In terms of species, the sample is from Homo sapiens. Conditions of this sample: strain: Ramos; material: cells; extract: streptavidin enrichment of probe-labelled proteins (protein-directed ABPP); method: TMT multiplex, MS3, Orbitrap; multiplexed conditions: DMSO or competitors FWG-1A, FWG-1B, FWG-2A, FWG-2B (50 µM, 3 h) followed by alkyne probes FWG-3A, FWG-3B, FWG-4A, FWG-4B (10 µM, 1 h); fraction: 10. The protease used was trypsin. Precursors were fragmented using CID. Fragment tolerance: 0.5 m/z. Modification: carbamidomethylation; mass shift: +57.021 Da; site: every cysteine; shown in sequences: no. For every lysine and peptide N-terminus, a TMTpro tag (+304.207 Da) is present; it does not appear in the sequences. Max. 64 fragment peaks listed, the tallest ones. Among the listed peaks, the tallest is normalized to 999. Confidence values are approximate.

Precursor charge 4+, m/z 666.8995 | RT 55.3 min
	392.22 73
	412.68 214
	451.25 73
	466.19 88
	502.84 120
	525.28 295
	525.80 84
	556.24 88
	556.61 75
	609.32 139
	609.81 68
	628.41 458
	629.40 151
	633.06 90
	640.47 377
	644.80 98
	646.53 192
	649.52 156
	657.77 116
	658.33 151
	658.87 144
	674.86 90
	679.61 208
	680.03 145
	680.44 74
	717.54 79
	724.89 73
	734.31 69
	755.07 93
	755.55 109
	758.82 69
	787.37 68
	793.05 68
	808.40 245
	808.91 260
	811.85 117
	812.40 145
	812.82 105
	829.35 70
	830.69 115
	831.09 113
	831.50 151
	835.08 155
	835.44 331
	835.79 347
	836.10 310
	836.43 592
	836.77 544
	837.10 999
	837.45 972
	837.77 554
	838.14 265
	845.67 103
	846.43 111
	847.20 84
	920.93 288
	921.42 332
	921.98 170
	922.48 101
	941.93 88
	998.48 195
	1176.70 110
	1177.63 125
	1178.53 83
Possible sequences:
1. SKPQPAVPPRPSADLILNR	0.99
Monoisotopic mass: 2663.5732 Da
Precursor mass error: -1.6 ppm
Fragment ions: {"y5": 628.41, "y8++": 451.25, "y9": 998.48, "y12++": 674.86, "y13++": 724.89, "y15++": 808.91, "y17++": 920.93, "b1": 392.22, "b4++": 525.28, "b6++": 609.32, "b7++": 658.87, "b10+++": 556.61, "b15+++": 717.54, "b17+++": 793.05, "b18+++": 831.09, "y5 iso1": 629.40}